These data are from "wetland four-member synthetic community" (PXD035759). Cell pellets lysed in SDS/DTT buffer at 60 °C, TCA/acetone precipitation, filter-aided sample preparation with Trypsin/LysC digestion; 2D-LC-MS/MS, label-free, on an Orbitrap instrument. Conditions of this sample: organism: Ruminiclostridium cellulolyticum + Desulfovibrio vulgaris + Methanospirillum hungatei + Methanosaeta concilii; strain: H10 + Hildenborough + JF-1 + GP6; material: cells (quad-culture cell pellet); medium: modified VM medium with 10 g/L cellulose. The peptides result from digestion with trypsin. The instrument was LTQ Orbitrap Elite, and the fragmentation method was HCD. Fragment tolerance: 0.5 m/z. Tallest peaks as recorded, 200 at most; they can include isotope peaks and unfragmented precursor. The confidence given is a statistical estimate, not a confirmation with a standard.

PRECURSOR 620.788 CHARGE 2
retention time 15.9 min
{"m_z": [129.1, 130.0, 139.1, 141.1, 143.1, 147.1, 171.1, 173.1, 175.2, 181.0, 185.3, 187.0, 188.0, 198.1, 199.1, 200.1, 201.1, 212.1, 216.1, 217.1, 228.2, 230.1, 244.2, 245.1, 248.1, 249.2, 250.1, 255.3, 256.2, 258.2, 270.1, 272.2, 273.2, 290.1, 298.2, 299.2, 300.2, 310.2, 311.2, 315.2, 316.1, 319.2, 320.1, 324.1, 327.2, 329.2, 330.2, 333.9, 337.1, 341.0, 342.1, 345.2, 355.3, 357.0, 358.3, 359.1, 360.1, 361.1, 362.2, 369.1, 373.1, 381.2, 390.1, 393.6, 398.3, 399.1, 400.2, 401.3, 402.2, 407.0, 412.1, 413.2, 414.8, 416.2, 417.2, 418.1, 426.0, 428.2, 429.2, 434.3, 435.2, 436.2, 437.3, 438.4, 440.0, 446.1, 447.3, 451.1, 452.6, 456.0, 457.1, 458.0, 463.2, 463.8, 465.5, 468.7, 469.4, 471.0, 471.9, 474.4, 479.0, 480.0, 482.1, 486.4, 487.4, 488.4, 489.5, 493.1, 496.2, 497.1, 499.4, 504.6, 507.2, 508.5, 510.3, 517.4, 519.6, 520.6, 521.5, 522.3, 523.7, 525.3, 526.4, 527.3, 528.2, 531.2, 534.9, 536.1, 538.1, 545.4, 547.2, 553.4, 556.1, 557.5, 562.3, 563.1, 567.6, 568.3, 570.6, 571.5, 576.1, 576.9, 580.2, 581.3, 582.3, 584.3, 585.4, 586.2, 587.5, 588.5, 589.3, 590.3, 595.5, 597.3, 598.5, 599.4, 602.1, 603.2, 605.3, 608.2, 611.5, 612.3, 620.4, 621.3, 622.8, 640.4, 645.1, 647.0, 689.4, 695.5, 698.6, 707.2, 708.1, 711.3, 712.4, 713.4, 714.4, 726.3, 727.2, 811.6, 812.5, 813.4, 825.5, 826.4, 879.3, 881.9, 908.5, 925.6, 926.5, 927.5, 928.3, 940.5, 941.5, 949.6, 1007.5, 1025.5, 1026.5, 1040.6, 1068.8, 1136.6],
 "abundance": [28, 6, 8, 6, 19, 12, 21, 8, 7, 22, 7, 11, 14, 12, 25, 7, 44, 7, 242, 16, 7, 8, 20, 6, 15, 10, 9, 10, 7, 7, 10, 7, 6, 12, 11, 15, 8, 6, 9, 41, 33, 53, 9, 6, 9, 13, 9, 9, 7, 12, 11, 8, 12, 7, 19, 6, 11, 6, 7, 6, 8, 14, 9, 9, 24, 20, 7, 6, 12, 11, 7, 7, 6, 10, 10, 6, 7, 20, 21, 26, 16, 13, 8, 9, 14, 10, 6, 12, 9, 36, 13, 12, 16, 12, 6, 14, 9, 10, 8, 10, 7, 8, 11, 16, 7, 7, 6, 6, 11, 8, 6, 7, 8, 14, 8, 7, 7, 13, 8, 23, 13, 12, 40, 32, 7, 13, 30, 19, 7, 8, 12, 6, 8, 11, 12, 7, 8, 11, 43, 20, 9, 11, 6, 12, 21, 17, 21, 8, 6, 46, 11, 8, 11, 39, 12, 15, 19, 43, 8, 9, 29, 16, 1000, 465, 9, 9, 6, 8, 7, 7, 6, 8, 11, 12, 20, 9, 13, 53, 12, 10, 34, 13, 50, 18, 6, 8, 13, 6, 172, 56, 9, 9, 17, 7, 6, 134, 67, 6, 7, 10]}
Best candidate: SQVTVEYDGDK (near certain)
Formula: C52H81N13O22
Calculated monoisotopic mass: 1239.5619 Da
Matched intensity: 24%
Bond coverage: 8 of 10
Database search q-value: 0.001
Protein match: S-adenosylmethionine synthase (metK, B8I4C1)
Protein positions: 178-188
Species: Ruminiclostridium cellulolyticum
Neutral mass: 1239.561 Da
Stretches of unproven order: S1-Q2, G9-D10
Assigned peaks: 129.1 y1-H2O | 147.1 y1 | 198.1 b2-H2O | 199.1 b2-NH3 | 216.1 b2 | 244.2 y2-H2O | 298.2 b3-NH3 | 315.2 b3 | 319.2 y3 | 398.3 b4-H2O | 434.3 y4 | 597.3 y5 | 598.5 y5 M+1 | 726.3 y6 | 727.2 y6 M+1 | 825.5 y7 | 826.4 y7 M+1 | 926.5 y8 | 927.5 y8 M+1 | 1007.5 y9-H2O | 1025.5 y9 | 1026.5 y9 M+1